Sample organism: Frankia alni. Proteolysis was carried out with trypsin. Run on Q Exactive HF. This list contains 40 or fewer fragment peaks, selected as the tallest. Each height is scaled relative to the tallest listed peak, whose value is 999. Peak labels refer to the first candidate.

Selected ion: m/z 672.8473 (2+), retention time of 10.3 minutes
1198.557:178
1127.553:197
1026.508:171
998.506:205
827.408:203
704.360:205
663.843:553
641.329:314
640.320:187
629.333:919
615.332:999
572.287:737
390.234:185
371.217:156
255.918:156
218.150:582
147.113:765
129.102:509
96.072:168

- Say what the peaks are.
  y1-H2O 129.102
y1 147.113
y2 218.150
y4 390.234
y11^2 615.332
y6-H2O 629.333
b5 641.329
prec-H2O^2 663.843
y7 704.360
b7 827.408
a9 998.506
b9 1026.508
b10 1127.553

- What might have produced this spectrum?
  DRQQIGEQATAK (confidence 99%)